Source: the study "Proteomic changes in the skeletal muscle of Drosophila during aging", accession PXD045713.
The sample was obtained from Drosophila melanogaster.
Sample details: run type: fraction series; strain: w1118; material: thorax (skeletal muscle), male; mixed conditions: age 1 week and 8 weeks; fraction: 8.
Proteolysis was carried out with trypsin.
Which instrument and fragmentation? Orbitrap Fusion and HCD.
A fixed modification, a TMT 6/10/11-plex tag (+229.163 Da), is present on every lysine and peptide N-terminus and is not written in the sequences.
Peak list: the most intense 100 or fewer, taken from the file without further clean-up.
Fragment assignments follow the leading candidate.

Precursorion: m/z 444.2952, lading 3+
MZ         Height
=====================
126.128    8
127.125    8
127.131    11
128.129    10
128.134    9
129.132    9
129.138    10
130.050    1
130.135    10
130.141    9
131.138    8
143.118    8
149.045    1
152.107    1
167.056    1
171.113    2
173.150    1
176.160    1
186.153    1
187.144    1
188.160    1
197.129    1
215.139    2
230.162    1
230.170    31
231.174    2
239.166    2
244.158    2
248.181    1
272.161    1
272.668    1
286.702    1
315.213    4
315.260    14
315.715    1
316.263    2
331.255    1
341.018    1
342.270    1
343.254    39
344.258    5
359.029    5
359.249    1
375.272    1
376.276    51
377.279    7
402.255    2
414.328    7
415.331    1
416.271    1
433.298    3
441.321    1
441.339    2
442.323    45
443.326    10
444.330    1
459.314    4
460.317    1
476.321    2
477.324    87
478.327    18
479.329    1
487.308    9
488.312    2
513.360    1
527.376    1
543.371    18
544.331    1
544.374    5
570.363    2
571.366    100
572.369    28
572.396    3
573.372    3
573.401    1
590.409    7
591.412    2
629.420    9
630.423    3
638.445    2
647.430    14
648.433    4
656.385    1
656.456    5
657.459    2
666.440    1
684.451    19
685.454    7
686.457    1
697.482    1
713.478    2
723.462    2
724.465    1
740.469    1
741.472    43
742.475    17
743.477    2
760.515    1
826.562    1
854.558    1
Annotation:
m/z 376.28: y1 +K
m/z 477.32: y2 +T
m/z 239.17: y2++
m/z 590.41: y3 +L
m/z 647.43: y4 +G
m/z 760.52: y5 +L
m/z 343.25: b1 +L
m/z 442.32: b2 +V
m/z 571.37: b3 +E
m/z 684.45: b4 +L
m/z 741.47: b5 +G
m/z 854.56: b6 +L
m/z 359.25: y1-NH3
m/z 459.31: y2-H2O
m/z 230.16: y2-H2O++
m/z 572.40: y3-H2O
m/z 286.70: y3-H2O++
m/z 629.42: y4-H2O
m/z 315.21: y4-H2O++
m/z 666.44: b4-H2O
m/z 723.46: b5-H2O
m/z 315.26: a1
m/z 414.33: a2
m/z 543.37: a3
m/z 656.46: a4
m/z 713.48: a5
m/z 826.56: a6
m/z 143.12: LG-CO internal
m/z 171.11: LG internal
m/z 187.14: LT-CO internal
m/z 197.13: LT-H2O internal
m/z 215.14: LT internal
m/z 272.16: GLT internal
m/z 230.17: tag ion
m/z 126.13: reporter ion
m/z 127.13: reporter ion
m/z 127.13: reporter ion
m/z 128.13: reporter ion
m/z 128.13: reporter ion
m/z 129.13: reporter ion
m/z 129.14: reporter ion
m/z 130.14: reporter ion
m/z 130.14: reporter ion
m/z 131.14: reporter ion
m/z 231.17: tag ion 13C
m/z 315.72: y4-H2O++ 13C
m/z 316.26: a1 13C
m/z 344.26: b1 13C
m/z 377.28: y1 13C
m/z 415.33: a2 13C
m/z 443.33: b2 13C
m/z 444.33: b2 13C2
m/z 460.32: y2-H2O 13C
m/z 478.33: y2 13C
m/z 479.33: y2 13C2
m/z 544.37: a3 13C
m/z 572.37: b3 13C
m/z 573.37: b3 13C2
m/z 573.40: y3-H2O 13C
m/z 591.41: y3 13C
m/z 630.42: y4-H2O 13C
m/z 648.43: y4 13C
m/z 657.46: a4 13C
m/z 685.45: b4 13C
m/z 686.46: b4 13C2
m/z 724.47: b5-H2O 13C
m/z 742.48: b5 13C
m/z 743.48: b5 13C2
Leading candidate: LVELGLTK
Confidence: 0.99
Chemical formula: C56[13C]8H113N11[15N]2O16 | Calculated monoisotopic mass: 1329.8637 Da | Mass error: +0.0 ppm | Matched intensity: 94% | Bond coverage: 7 of 7 | Observed mass: 1329.864 Da